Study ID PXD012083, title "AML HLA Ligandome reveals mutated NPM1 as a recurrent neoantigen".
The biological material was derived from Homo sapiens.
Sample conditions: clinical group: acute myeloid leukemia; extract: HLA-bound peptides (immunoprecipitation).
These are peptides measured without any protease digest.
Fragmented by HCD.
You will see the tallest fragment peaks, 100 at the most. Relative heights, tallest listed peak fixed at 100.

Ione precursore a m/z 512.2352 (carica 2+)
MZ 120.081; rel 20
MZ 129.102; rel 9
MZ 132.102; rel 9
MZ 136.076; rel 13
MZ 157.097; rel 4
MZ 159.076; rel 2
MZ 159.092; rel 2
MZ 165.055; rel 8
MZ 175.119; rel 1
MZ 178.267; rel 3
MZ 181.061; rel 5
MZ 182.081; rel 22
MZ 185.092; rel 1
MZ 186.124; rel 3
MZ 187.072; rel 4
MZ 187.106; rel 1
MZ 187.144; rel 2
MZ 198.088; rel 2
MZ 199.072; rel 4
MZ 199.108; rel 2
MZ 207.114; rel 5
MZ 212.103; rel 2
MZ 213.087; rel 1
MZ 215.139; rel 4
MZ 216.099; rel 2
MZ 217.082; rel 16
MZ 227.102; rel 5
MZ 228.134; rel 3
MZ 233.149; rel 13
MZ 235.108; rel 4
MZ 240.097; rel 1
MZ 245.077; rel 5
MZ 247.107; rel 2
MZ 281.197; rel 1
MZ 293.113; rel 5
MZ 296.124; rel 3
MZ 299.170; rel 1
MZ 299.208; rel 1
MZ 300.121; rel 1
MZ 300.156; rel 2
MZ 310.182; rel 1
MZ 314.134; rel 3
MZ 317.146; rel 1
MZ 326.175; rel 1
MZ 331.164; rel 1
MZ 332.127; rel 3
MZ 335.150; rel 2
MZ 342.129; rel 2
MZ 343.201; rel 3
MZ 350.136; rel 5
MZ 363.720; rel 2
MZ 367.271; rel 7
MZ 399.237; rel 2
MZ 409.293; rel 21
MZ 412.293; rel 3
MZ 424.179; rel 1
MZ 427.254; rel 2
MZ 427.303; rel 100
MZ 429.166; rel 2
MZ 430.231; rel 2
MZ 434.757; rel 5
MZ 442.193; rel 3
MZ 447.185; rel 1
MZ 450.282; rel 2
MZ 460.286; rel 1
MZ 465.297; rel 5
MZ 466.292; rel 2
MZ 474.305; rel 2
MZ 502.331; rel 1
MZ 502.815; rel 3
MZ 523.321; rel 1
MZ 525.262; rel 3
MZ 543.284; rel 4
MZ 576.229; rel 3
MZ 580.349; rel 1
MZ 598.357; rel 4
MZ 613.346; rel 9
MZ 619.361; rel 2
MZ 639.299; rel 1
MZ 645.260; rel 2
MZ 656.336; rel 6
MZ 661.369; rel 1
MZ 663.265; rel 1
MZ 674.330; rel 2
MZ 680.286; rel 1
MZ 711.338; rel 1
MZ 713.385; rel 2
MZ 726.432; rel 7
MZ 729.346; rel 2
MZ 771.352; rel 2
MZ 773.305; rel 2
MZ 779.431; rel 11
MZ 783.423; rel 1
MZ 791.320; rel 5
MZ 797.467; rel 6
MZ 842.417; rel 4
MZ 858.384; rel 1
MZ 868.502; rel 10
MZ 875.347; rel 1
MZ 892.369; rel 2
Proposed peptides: {"FSDPESQTL": "99%"}
Modifications: none
Precursor mass error: +0.2 ppm
Share of listed intensity explained: 19%
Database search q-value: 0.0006
From protein: Ubiquitin carboxyl-terminal hydrolase 4 (USP4, Q13107)
Protein's organism: Homo sapiens
Observed mass: 1022.456 Da
Order not shown by the fragments: F1-S2
Ion assignments: imm F (120.081) | y1 (132.102) | a2 (207.114) | y2-H2O (215.139) | y2 (233.149) | b2 (235.108) | b3-H2O (332.127) | y3-H2O (343.201) | b3 (350.136) | y4-H2O (430.231) | b4 (447.185) | b5 (576.229) | b6-H2O (645.260) | b6 (663.265) | y6 (674.330) | y7-H2O (771.352) | b7-H2O (773.305) | b7 (791.320) | y8-H2O (858.384) | b8-NH3 (875.347) | b8 (892.369)
Probably mixed in: GVAALYKFR (2+, m/z 512.80): b2 (157.097) | y1 (175.119) | b3 (228.134) | b4 (299.170) | y3 (450.282) | y4 (613.346) | y5 (726.432) | y6 (797.467) | y7 (868.502)